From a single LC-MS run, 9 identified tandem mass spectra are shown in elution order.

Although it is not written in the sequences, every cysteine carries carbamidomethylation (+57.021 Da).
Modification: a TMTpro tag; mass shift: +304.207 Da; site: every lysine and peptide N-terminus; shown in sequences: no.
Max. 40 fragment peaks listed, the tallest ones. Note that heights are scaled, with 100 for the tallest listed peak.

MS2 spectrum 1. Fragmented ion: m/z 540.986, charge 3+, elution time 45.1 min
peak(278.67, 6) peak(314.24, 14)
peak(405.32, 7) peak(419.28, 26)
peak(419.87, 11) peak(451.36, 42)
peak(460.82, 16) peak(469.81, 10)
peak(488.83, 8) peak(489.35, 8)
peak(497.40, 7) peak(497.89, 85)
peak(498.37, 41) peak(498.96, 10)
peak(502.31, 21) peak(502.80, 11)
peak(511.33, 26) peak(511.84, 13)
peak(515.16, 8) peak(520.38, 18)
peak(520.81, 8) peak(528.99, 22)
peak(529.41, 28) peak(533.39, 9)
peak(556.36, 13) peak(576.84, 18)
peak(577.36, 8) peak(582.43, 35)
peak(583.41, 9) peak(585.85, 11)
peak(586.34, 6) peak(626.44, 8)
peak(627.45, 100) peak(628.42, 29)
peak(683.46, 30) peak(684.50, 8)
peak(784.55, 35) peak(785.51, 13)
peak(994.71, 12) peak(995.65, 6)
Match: NHAPITTMK - confident
Modified residues: only the fixed ones | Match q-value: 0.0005
Fragment matches: {"627.45": "b3", "497.89": "y6++", "451.36": "y1", "784.55": "y4", "582.43": "y2", "683.46": "y3", "628.42": "b3 13C", "511.33": "b7-H2O++", "419.28": "b1 or b5++", "576.84": "b8-H2O++", "520.38": "b7++", "460.82": "b6-H2O++", "314.24": "b3++", "785.51": "y4 13C", "556.36": "b2", "994.71": "y6", "585.85": "b8++", "469.81": "b6++", "533.39": "y7++", "583.41": "y2 13C", "684.50": "y3 13C", "488.83": "y6-H2O++", "278.67": "b2++", "995.65": "y6 13C"}

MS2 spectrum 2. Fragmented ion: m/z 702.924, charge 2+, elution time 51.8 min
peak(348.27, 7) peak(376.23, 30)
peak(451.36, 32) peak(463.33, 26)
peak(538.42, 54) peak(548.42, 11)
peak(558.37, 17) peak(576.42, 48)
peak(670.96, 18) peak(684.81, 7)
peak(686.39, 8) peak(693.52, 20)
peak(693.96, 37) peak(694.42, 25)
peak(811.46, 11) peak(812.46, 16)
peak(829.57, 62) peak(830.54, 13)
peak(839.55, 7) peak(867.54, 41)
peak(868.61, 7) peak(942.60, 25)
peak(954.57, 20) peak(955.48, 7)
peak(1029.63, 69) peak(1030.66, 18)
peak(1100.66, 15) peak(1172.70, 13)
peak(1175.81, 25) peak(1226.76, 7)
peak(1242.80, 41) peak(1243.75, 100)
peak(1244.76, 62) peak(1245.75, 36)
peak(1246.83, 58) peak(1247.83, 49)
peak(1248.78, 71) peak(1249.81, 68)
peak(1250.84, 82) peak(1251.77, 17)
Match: ASIQYSK - confident
Modified residues: only the fixed ones | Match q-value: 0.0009
Fragment matches: {"1029.63": "y6", "829.57": "y4", "538.42": "y2", "576.42": "b3", "867.54": "b5", "693.96": "p-H2O++", "451.36": "y1", "376.23": "b1", "463.33": "b2", "942.60": "y5", "954.57": "b6", "1030.66": "y6 13C", "558.37": "b3-H2O", "812.46": "y4-NH3", "830.54": "y4 13C", "548.42": "a3", "811.46": "y4-H2O", "686.39": "b4-H2O", "868.61": "b5 13C", "955.48": "b6 13C", "348.27": "a1", "839.55": "a5"}

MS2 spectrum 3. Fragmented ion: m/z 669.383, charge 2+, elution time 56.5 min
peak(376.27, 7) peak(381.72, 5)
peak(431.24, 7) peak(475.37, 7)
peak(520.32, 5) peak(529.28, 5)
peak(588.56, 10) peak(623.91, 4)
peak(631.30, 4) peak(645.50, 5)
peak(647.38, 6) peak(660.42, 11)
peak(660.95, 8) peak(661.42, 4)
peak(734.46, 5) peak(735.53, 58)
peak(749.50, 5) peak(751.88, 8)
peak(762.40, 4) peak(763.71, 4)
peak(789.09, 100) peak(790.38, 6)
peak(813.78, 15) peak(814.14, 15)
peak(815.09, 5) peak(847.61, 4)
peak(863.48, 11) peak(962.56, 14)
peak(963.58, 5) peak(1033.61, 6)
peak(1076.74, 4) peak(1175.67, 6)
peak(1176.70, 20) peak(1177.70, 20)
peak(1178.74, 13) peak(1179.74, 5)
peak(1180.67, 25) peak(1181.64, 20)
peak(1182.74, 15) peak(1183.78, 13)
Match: AVCVLTGASR - fairly confident
Modified residues: only the fixed ones | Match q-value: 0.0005
Fragment matches: {"962.56": "y9", "863.48": "y8", "660.42": "p-H2O++", "376.27": "b1", "475.37": "b2", "734.46": "b4", "963.58": "y9 13C", "847.61": "b5", "1076.74": "b8"}

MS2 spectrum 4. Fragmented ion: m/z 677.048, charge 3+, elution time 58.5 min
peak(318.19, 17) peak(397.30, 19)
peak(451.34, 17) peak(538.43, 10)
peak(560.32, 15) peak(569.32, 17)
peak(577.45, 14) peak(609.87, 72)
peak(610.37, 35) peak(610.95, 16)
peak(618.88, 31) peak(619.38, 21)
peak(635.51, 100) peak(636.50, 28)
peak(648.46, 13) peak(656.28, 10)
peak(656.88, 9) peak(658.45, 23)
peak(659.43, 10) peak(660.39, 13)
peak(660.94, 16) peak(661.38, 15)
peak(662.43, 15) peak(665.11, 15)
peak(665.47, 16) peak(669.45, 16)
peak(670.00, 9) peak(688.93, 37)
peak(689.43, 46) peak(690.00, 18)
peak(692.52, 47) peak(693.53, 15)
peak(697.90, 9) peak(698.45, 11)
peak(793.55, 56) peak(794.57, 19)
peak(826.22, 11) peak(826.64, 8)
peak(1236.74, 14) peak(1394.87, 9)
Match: QGSVPYNSVTGPSK - fairly confident
Modified residues: only the fixed ones | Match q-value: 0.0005
Fragment matches: {"635.51": "y3", "609.87": "b9-H2O++", "793.55": "y5", "692.52": "y4", "688.93": "b11-H2O++", "618.88": "b9++", "636.50": "y3 13C", "658.45": "b4-H2O", "397.30": "y5++", "794.57": "y5 13C", "569.32": "b8++", "451.34": "y1", "318.19": "y3++", "669.45": "b10++", "693.53": "y4 13C", "560.32": "b3-NH3 or b8-H2O++", "1236.74": "b9", "577.45": "b3", "660.39": "b10-H2O++", "648.46": "a4", "659.43": "b4-H2O 13C", "538.43": "y2", "697.90": "b11++", "1394.87": "b11"}

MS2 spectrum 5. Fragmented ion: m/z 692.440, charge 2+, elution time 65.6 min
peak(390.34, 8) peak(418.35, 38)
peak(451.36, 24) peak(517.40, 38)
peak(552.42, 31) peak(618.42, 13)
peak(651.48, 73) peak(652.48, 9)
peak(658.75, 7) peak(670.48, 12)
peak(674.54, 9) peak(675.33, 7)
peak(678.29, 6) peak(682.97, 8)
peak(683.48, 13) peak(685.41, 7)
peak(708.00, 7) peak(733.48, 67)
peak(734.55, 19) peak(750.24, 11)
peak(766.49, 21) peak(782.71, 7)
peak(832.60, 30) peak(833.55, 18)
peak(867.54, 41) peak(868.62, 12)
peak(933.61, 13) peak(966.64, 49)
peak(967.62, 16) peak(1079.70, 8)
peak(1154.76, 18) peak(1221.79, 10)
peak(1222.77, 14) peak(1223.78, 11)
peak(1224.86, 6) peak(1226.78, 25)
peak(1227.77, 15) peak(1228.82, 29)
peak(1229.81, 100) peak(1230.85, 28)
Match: LVTDVTK - confident
Modified residues: only the fixed ones | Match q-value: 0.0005
Fragment matches: {"651.48": "y3", "733.48": "b4", "966.64": "y6", "867.54": "y5", "517.40": "b2", "418.35": "b1", "552.42": "y2", "832.60": "b5", "451.36": "y1", "766.49": "y4", "734.55": "b4 13C", "833.55": "b5 13C", "967.62": "y6 13C", "933.61": "b6", "618.42": "b3", "683.48": "p-H2O++", "868.62": "y5 13C", "652.48": "y3 13C", "390.34": "a1"}

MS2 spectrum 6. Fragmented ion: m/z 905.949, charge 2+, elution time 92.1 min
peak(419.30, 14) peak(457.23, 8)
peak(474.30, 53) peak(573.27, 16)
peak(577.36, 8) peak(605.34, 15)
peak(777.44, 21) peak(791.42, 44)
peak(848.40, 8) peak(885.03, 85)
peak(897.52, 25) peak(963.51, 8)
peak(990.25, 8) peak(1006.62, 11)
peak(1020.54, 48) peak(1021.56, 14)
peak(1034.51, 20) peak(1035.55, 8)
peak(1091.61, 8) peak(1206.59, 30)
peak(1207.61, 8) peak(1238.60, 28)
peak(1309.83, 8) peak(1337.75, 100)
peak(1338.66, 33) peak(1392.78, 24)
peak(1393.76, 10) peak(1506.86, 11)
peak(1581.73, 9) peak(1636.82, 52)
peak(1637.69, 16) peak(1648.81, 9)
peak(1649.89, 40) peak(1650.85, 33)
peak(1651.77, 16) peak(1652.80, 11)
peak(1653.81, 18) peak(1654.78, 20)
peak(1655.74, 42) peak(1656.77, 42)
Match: NWGEGWGFVPSDR - confident
Modified residues: only the fixed ones | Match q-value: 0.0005
Fragment matches: {"1337.75": "b9", "474.30": "y4", "1636.82": "b12", "1020.54": "y9", "791.42": "b4", "1338.66": "b9 13C", "1206.59": "y11", "1238.60": "b8", "1392.78": "y12", "777.44": "y7", "1034.51": "b6", "573.27": "y5", "1637.69": "b12 13C", "605.34": "b2", "419.30": "b1", "1021.56": "y9 13C", "1393.76": "y12 13C", "848.40": "b5", "963.51": "y8", "1207.61": "y11 13C", "1091.61": "b7", "457.23": "y4-NH3", "1035.55": "b6 13C", "577.36": "a2"}

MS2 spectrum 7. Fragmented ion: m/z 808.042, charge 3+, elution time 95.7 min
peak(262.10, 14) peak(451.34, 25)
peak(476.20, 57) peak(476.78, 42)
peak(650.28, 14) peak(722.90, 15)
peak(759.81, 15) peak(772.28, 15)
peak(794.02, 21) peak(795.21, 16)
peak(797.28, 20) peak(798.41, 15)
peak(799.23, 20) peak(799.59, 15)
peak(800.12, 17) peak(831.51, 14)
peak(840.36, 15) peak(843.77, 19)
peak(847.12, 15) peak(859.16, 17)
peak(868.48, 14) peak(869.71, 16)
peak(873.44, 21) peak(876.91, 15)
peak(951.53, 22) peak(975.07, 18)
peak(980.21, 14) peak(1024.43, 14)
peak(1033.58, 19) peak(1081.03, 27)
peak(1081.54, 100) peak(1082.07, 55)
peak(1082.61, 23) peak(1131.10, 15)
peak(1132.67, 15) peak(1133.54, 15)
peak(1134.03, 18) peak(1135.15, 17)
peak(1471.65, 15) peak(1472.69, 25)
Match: RFDIDSCTYYFSWDSR - fairly confident
Modified residues: only the fixed ones | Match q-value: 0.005
Fragment matches: {"476.20": "b5++", "1081.03": "b14++", "951.53": "b5", "794.02": "y12++", "797.28": "y6", "722.90": "b9-H2O++", "1471.65": "y11", "262.10": "y2", "650.28": "y5"}

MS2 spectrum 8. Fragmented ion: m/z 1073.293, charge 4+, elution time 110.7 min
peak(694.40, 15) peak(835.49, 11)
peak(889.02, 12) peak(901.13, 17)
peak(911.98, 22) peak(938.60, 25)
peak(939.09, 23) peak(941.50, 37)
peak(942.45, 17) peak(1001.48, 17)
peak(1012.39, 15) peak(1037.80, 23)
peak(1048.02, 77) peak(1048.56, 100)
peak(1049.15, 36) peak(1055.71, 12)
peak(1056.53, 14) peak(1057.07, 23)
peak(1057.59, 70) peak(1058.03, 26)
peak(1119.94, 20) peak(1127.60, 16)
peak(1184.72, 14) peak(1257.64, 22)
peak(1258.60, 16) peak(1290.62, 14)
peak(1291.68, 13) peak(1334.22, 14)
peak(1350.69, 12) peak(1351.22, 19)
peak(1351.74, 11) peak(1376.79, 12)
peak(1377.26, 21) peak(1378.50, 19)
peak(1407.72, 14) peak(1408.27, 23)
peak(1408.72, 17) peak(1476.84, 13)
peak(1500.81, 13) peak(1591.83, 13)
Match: STYLGDWYSVNWM(+15.99)EDSDVEDLTKETLHK - fairly confident
Modified residues: oxidation on M13 | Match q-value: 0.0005
Fragment matches: {"941.50": "b6", "939.09": "y18+++", "1257.64": "y16++", "1119.94": "y14++", "901.13": "y17+++", "942.45": "b6 13C", "1127.60": "b7", "1407.72": "y18++", "1290.62": "b8", "1500.81": "y20++", "1476.84": "b10", "1291.68": "b8 13C", "1350.69": "y17++"}

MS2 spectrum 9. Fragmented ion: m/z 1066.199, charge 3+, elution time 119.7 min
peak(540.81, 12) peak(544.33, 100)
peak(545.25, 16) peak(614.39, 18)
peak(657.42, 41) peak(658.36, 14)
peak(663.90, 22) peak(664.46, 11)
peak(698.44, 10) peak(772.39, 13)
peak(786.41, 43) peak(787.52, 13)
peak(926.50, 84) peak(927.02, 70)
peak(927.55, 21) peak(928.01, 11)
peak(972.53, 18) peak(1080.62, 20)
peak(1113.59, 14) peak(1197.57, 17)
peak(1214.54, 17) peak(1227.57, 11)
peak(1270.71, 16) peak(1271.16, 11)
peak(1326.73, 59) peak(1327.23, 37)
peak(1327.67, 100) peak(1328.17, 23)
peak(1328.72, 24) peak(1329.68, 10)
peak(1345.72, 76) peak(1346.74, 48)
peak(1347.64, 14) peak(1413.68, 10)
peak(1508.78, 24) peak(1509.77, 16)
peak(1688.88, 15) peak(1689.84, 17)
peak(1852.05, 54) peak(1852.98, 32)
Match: EIM(+15.99)ASEVFVSFQYPEFSVELPNTGR - fairly confident
Modified residues: oxidation on M3 | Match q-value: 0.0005
Fragment matches: {"544.33": "y5", "926.50": "b13++", "1345.72": "y12", "1326.73": "b9", "1852.05": "b13", "1346.74": "y12 13C", "786.41": "y7", "657.42": "y6", "1327.23": "b20++", "1852.98": "b13 13C", "1508.78": "y13", "663.90": "b9++", "1080.62": "b7", "972.53": "y9", "614.39": "b8++", "1689.84": "b12 13C", "545.25": "y5 13C", "1270.71": "b19++", "1509.77": "y13 13C", "1688.88": "b12", "658.36": "y6 13C", "787.52": "y7 13C", "540.81": "b7++", "1227.57": "b8", "1413.68": "b10"}

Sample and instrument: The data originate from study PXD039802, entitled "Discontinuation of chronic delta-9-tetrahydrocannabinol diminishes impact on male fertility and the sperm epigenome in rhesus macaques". The origin of the sample is Macaca mulatta. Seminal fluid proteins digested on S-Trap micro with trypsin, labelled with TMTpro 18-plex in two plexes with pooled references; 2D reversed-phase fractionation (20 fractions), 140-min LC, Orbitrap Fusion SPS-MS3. Enzyme: trypsin. Data acquired on Orbitrap Fusion. Fragment tolerance: 0.5 m/z.